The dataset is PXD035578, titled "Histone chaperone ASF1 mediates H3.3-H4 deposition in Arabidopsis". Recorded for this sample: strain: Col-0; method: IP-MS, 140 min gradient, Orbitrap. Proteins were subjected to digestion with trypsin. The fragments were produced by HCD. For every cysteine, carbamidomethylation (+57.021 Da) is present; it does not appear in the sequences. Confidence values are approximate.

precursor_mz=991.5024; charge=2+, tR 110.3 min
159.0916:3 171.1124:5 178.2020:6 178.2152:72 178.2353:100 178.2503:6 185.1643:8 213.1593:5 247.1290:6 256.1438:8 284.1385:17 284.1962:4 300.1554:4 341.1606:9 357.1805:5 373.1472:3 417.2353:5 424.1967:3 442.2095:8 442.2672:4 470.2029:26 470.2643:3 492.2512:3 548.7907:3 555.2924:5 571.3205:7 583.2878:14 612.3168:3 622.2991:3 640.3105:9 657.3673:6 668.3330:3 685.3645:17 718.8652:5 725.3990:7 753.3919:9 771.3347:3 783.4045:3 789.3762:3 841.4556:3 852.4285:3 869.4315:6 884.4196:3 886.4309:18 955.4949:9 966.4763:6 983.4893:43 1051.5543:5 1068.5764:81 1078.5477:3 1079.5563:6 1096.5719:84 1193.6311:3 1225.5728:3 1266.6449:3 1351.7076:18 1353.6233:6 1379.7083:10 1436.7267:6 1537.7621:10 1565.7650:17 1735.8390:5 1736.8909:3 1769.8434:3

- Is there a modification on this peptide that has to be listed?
  None.

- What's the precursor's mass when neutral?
  Computed: 1980.990 Da. Method: (m/z − 1.00728) × 2.

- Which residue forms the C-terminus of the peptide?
  Aspartate, i.e. D.

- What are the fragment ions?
  y2 (247.1290) | y4 (417.2353) | y7 (789.3762) | y8 (886.4309) | y16 (1769.8434) | b2 (213.1593) | b5 (571.3205) | b6 (685.3645) | b9 (983.4893) | b9(2+) (492.2512) | b10 (1096.5719) | b10(2+) (548.7907) | b11 (1193.6311) | b12 (1379.7083) | b13 (1436.7267) | b13(2+) (718.8652) | b14 (1565.7650) | b6-NH3 (668.3330) | b8-NH3 (852.4285) | b9-NH3 (966.4763) | b10-NH3 (1079.5563) | a2 (185.1643) | a6 (657.3673) | a9 (955.4949) | a10 (1068.5764) | a12 (1351.7076) | LGI internal (284.1962) | GEL internal (300.1554) | PWG internal (341.1606) | PWGE internal (470.2029) | PWGEL internal (583.2878) | PWGELG internal (640.3105) | imm W (159.0916)

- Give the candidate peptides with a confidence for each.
  1. IVSDRNPSNLPWGELGID (very high)

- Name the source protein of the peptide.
  Glyceraldehyde-3-phosphate dehydrogenase GAPA2, chloroplastic (GAPA2, Q9LPW0), residues 139 to 156; number of other genes with the same peptide: 1.

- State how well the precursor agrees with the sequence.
  The mass error is -0.1 ppm, as the calculated m/z is 991.5025.

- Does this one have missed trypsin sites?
  After R5; 1 in total.

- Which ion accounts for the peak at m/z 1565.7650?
  Ion: b14. m/z: 1565.7650. Corresponds to the first 14 residues (IVSDRNPSNLPWGE), charge 1+.